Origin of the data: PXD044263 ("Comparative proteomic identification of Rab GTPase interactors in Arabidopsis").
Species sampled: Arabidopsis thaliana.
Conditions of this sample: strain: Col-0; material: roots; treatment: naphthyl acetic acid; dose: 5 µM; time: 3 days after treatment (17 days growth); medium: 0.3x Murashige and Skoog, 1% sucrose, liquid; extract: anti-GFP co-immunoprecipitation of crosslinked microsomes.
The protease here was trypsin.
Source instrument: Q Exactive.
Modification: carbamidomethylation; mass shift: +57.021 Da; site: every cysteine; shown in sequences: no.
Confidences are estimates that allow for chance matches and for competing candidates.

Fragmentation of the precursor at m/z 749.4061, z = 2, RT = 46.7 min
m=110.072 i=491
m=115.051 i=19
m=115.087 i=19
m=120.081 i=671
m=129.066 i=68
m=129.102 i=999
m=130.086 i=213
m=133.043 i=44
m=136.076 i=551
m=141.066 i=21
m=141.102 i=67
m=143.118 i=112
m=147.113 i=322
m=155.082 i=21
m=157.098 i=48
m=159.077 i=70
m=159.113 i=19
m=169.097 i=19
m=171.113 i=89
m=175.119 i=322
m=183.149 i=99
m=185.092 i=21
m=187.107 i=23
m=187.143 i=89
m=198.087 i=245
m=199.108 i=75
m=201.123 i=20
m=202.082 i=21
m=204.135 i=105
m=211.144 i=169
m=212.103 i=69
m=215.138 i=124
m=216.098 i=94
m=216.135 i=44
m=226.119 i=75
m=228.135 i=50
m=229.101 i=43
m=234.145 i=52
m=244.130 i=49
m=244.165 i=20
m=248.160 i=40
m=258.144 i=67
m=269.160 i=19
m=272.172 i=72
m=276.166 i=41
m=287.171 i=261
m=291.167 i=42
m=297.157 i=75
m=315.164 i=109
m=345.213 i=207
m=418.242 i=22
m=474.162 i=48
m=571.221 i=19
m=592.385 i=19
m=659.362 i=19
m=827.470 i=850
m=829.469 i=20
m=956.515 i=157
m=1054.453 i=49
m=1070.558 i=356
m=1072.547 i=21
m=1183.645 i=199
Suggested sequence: ASGVLNEPAQIAATR (confident)
Mods: none
Theoretical neutral mass: 1496.7947 Da
Mass error: +2.0 ppm
Intensity explained: 35%
Bond coverage: 9 of 14
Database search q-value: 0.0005
Residues whose order the peaks leave open: A1-S2, P8-I11
Peaks accounted for:
  827.470 y8
  1070.558 y10
  175.119 y1
  287.171 a4
  198.087 b3-H2O
  1183.645 y11
  956.515 y9
  315.164 b4
  216.098 b3
  297.157 b4-H2O
  226.119 int SGV-H2O
  159.077 b2
  244.130 int SGV
  276.166 y2
  418.242 y4
  141.066 b2-H2O